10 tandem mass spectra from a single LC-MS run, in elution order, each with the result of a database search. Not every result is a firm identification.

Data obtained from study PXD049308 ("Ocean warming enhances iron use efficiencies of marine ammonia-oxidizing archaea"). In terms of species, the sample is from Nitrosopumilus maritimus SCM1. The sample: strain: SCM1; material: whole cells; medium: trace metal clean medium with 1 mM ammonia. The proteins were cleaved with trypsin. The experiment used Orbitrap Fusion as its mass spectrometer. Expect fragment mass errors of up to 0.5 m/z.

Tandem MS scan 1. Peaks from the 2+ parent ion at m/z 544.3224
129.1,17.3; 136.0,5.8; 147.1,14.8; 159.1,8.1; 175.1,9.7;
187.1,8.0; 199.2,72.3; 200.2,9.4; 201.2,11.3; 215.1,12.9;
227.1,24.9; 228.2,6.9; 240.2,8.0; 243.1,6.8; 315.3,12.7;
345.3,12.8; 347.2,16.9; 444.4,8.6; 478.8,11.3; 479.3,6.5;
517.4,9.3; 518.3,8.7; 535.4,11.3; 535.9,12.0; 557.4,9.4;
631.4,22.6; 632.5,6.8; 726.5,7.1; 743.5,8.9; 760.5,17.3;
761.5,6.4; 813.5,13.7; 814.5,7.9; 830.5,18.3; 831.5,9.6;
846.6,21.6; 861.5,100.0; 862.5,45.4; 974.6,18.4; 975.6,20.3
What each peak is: 129.1 [y1-H2O]; 147.1 [y1]; 199.2 [a2]; 227.1 [b2]; 347.2 [y3]; 478.8 [y9-H2O++]; 517.4 [y5]; 535.4 [prec-H2O++]; 631.4 [y6]; 632.5 [y6 M+1]; 743.5 [y7-NH3]; 760.5 [y7]; 761.5 [y7 M+1]; 861.5 [y8]; 862.5 [y8 M+1]; 974.6 [y9]
Match: ILTENGITVK, 0.99
Calculated mass: 1086.6285 Da

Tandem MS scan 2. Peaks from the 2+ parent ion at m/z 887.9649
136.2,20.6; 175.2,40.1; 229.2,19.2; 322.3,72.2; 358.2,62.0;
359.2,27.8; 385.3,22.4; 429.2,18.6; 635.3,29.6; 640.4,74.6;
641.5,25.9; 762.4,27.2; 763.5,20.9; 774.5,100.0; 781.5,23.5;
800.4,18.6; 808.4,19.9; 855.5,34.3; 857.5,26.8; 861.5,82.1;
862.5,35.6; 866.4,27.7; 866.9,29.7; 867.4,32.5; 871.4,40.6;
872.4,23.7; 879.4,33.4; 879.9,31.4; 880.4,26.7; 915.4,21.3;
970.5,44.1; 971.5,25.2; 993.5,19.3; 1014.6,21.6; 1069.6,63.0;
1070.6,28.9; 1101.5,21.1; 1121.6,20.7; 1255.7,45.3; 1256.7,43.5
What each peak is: 229.2 [b2]; 358.2 [b3]; 762.4 [y7]; 879.4 [prec-H2O++]; 879.9 [prec-NH3++]
Match: VEEIALKDDPSGLFNK, 0.60

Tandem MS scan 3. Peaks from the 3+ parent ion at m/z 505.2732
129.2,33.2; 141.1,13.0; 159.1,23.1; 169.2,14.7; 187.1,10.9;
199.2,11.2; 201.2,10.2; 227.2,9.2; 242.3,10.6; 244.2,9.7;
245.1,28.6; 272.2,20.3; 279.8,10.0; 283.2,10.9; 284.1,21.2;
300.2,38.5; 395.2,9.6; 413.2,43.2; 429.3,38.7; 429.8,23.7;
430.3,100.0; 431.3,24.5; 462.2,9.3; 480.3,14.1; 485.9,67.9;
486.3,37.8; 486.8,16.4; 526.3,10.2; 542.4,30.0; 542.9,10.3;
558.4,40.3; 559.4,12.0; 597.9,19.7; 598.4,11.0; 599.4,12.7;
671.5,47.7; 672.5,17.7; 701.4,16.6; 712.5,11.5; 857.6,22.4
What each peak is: 159.1 [immonium W]; 169.2 [b2-H2O]; 187.1 [b2]; 279.8 [y5++]; 284.1 [b3-H2O]; 413.2 [b4-H2O or b7-H2O++]; 429.3 [y7++]; 430.3 [y4]; 431.3 [y4 M+1]; 485.9 [y8++]; 526.3 [b5-H2O]; 542.4 [y9++]; 558.4 [y5]; 559.4 [y5 M+1]; 597.9 [y10-H2O++]; 671.5 [y6]; 672.5 [y6 M+1]; 857.6 [y7]
Match: EGDEILWLKPTGR, 0.99
Calculated mass: 1512.7936 Da

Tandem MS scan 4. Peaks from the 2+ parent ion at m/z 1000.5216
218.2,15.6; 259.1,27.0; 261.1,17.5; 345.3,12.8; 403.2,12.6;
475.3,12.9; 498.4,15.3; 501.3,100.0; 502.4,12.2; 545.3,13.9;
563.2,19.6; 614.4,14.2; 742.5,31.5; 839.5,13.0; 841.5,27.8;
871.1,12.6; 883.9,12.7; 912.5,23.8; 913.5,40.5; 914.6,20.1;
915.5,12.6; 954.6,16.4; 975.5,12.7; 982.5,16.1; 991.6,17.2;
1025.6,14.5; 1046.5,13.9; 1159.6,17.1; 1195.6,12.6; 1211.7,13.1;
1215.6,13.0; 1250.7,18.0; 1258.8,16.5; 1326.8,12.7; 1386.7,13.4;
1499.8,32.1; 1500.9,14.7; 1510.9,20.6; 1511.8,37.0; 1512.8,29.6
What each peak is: 218.2 [y2]; 403.2 [a4]; 501.3 [y5]; 502.4 [y5 M+1]; 614.4 [y6]; 742.5 [y8]; 841.5 [y9]; 954.6 [y10]; 975.5 [b8]; 991.6 [prec-H2O++]; 1025.6 [y11]; 1046.5 [b9]; 1159.6 [b10]; 1211.7 [y12]; 1258.8 [b11]; 1326.8 [y13]; 1386.7 [b13]; 1499.8 [b14]; 1500.9 [b14 M+1]
Match: LTESDKDWAIVGAIPADAK, 0.99
Calculated mass: 1999.0262 Da

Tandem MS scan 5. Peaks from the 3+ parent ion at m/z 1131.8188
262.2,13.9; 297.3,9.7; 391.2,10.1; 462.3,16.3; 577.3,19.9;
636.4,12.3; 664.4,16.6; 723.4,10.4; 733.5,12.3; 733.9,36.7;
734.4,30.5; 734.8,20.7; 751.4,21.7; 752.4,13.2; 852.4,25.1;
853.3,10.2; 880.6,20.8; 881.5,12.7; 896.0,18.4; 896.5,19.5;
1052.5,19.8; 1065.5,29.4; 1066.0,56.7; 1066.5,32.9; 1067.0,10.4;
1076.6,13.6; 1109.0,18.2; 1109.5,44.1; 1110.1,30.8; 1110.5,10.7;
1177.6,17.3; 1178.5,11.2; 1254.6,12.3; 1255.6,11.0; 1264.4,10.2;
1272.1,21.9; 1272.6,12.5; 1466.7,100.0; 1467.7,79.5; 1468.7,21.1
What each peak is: 262.2 [y2]; 391.2 [b3]; 462.3 [y4]; 577.3 [y5]; 733.9 [y14++]; 852.4 [b7]; 853.3 [b7 M+1]; 880.6 [y8]; 881.5 [y8 M+1]; 896.0 [y18++]; 1052.5 [y10]; 1065.5 [y22++]; 1109.0 [y23++]; 1177.6 [b10]; 1178.5 [b10 M+1]; 1254.6 [y12]; 1255.6 [y12 M+1]; 1264.4 [b11]; 1466.7 [y14]; 1467.7 [y14 M+1]
Match: FQDEDGC[+57.0215]PDISPQGGPGGLPDSDGDGFVDTVDK, 0.90
Calculated mass: 3392.4263 Da

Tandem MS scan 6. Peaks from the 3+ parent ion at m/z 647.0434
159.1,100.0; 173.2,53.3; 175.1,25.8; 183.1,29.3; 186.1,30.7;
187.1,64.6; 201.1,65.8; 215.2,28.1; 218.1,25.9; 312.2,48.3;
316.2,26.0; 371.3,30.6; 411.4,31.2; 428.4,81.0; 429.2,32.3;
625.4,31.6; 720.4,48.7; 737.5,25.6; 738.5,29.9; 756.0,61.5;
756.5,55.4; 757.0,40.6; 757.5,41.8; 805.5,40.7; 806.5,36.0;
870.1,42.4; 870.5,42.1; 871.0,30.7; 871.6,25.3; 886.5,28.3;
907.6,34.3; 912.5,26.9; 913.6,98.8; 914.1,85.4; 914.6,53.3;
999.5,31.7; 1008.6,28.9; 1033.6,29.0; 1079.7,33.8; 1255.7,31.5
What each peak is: 173.2 [a2]; 183.1 [b2-H2O]; 201.1 [b2]; 218.1 [y2]; 312.2 [b3-H2O]; 428.4 [y4]; 720.4 [y13++]; 756.0 [y14++]; 805.5 [y15++]; 870.1 [y16++]; 886.5 [y8]; 913.6 [y17++]; 999.5 [y9]; 1255.7 [y11]
Match: ISEVAAIQKLEDLTPLAK, 0.99
Calculated mass: 1938.1037 Da

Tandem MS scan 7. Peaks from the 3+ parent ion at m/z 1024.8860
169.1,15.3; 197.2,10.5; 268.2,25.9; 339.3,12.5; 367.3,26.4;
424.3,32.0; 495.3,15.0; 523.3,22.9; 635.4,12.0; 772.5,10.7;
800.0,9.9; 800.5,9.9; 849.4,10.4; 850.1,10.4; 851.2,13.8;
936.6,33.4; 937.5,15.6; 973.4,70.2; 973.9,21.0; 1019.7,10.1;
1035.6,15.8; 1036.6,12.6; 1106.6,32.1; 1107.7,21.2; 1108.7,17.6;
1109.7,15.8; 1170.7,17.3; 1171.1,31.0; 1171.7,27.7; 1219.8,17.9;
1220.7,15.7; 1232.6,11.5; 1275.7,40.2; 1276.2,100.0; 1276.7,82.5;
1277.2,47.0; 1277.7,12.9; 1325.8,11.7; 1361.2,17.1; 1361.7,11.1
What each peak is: 424.3 [b5]; 495.3 [a6]; 523.3 [b6]; 635.4 [y5]; 772.5 [y15-H2O++]; 851.2 [y25+++]; 936.6 [y8]; 937.5 [y8 M+1]; 1019.7 [b22++]; 1035.6 [y9]; 1036.6 [y9 M+1]; 1106.6 [y10]; 1107.7 [y10 M+1]; 1170.7 [y23++]; 1219.8 [y11]; 1220.7 [y11 M+1]; 1275.7 [y25++]
Match: GVPVAVPLPHVSGSDVAGDVIAVGEDVKNFK, 0.90
Calculated mass: 3071.6291 Da

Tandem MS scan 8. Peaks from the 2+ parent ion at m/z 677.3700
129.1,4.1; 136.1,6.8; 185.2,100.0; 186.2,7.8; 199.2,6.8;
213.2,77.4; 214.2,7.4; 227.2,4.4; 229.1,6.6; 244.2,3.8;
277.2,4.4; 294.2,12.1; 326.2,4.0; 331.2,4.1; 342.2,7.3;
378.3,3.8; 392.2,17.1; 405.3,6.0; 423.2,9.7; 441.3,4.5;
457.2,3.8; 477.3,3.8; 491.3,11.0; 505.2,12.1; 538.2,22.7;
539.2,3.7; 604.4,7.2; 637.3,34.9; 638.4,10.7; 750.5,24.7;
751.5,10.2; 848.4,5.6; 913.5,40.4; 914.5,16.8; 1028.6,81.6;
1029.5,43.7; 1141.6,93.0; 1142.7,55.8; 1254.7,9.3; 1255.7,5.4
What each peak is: 129.1 [y1-H2O]; 136.1 [immonium Y]; 185.2 [a2]; 213.2 [b2]; 277.2 [y2-NH3]; 294.2 [y2]; 326.2 [b3]; 405.3 [y3-H2O]; 423.2 [y3 or b4-H2O]; 441.3 [b4]; 457.2 [y7++]; 538.2 [y4]; 539.2 [y4 M+1]; 604.4 [b5]; 637.3 [y5]; 638.4 [y5 M+1]; 750.5 [y6]; 751.5 [y6 M+1]; 913.5 [y7]; 914.5 [y7 M+1]; 1028.6 [y8]; 1029.5 [y8 M+1]; 1141.6 [y9]; 1142.7 [y9 M+1]; 1254.7 [y10]; 1255.7 [y10 M+1]
Match: VLIDYIVDEFK, 0.99
Calculated mass: 1352.7228 Da

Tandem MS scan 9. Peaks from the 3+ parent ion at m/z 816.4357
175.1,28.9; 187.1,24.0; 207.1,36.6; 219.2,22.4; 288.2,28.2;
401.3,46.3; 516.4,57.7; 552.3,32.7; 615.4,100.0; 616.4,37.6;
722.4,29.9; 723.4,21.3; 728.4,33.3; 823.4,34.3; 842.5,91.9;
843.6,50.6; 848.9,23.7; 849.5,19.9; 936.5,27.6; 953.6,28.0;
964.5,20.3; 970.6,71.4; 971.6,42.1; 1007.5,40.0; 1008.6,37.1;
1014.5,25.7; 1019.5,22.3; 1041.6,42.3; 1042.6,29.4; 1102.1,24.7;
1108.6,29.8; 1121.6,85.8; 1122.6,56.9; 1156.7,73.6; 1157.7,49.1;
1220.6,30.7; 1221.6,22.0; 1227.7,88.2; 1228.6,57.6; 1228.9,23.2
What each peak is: 175.1 [y1]; 288.2 [y2]; 401.3 [y3]; 516.4 [y4]; 552.3 [b5]; 615.4 [y5]; 616.4 [y5 M+1]; 722.4 [b7]; 728.4 [y6]; 823.4 [b8]; 842.5 [y7]; 843.6 [y7 M+1]; 936.5 [b9]; 953.6 [y8-NH3]; 970.6 [y8]; 971.6 [y8 M+1]; 1007.5 [b10]; 1041.6 [y9]; 1042.6 [y9 M+1]; 1121.6 [b12]; 1122.6 [b12 M+1]; 1156.7 [y10]; 1157.7 [y10 M+1]; 1220.6 [b13]; 1221.6 [b13 M+1]; 1227.7 [y11]; 1228.6 [y11 M+1]
Match: IDDHAGLTLAGGVADAQNIVDILR, 0.99
Calculated mass: 2446.2816 Da

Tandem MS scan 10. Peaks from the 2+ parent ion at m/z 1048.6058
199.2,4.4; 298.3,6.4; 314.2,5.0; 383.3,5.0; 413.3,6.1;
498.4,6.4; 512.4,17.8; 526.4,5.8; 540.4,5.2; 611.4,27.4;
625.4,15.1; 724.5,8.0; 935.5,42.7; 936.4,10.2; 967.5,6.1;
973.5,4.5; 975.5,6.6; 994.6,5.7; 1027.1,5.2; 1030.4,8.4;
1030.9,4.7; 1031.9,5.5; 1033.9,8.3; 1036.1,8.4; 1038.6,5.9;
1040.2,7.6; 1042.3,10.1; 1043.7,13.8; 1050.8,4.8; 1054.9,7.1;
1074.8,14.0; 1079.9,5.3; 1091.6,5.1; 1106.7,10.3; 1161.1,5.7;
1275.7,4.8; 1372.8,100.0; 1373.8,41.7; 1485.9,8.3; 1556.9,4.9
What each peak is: 199.2 [b2]; 298.3 [b3]; 314.2 [y3-NH3]; 383.3 [a4]; 512.4 [a5]; 540.4 [b5]; 611.4 [b6]; 724.5 [b7]; 935.5 [y9]; 936.4 [y9 M+1]; 1275.7 [y12]; 1372.8 [y13]; 1373.8 [y13 M+1]; 1485.9 [y14]; 1556.9 [y15]
Match: VVVLEALPNILPGFSESLAK, 0.90
Calculated mass: 2095.1929 Da